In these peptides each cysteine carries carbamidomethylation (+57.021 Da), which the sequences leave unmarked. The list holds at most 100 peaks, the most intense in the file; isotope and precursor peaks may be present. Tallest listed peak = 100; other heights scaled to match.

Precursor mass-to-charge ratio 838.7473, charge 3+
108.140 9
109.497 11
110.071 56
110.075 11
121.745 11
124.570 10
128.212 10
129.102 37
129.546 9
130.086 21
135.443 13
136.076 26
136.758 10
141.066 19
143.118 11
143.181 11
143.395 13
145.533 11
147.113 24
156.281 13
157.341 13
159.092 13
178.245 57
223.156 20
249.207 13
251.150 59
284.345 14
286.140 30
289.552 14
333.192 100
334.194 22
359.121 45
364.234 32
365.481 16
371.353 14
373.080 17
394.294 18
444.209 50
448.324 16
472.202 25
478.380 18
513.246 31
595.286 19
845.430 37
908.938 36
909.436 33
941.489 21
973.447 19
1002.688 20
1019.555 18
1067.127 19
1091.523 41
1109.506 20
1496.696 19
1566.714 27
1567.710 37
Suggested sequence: ADDGILLHLATEEYQHIFDWK [probable, 90%]
Mods: none | Chemical formula: C116H168N28O35 | Calculated monoisotopic mass: 2513.2227 Da | Matched intensity: 57% | Bonds covered: 9 of 20 | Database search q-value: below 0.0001 | Stretches of unproven order: A1-G4, H8-L9, T11-Q15, H16-I17, F18-D19
Peak labels: immonium H at 110.071; y1-H2O at 129.102; y1-NH3 at 130.086; immonium Y at 136.076; y1 at 147.113; immonium W at 159.092; internal DGI at 286.140; y2 at 333.192; y2 isotope at 334.194; b4 at 359.121; internal LLH at 364.234; a5 at 444.209; b5 at 472.202; internal HIFD at 513.246; y4 at 595.286; y6 at 845.430; y14++ at 908.938; y14++ isotope at 909.436; b10 at 1019.555; b19++ at 1091.523; y12 at 1566.714; y12 isotope at 1567.710

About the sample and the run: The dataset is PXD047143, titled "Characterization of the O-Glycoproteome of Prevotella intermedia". Species sampled: Prevotella intermedia ATCC 25611 = DSM 20706. Sample conditions: strain: ATCC 25611. Proteolysis was carried out with trypsin. The instrument was Orbitrap Fusion Lumos.